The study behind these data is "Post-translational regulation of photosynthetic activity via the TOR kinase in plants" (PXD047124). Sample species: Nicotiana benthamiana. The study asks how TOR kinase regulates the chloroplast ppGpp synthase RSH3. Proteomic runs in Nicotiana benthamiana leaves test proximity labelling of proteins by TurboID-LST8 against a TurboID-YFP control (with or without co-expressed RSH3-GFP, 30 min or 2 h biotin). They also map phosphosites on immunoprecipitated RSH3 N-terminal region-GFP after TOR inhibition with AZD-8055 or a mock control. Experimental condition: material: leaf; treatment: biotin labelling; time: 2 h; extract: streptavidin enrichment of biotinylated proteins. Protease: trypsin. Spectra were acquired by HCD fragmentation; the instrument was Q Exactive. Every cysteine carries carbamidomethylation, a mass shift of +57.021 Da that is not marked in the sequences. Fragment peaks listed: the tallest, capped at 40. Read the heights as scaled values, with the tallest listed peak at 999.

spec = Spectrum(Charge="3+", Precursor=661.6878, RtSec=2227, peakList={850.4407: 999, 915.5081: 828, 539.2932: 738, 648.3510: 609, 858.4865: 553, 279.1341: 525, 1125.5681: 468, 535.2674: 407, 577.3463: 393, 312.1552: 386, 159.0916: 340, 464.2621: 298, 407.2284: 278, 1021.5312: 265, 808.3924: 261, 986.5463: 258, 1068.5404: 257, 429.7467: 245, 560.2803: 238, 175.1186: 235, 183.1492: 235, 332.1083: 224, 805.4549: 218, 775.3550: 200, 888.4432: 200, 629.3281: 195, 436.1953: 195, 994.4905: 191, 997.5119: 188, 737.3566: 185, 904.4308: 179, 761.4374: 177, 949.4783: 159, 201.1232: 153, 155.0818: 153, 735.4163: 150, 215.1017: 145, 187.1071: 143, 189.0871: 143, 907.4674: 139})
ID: RGEPVPVDFAGPILVCTR (confidence 0.99)
PTMs: only the fixed ones
Calculated monoisotopic mass: 1982.0408 Da
Mass error: +0.4 ppm
Cleavages seen: 11 of 17
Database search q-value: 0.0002
Source protein: Uncharacterized protein LOC104210232 (LOC104210232, A0A1U7UT42)
Location: 79-96
Observed mass: 1982.042 Da
Stretches of unproven order: R1-V5, P6-V7, C16-T17
Fragment matches: 175.1186 y1, 436.1953 y3, 535.2674 y4, 648.3510 y5, 761.4374 y6, 858.4865 y7, 429.7467 y7^2, 915.5081 y8, 986.5463 y9, 539.2932 b5, 735.4163 b7, 850.4407 b8, 997.5119 b9, 1068.5404 b10, 1125.5681 b11, 155.0818 internal GP, 187.1071 internal VD-CO, 215.1017 internal VD, 312.1552 internal PVD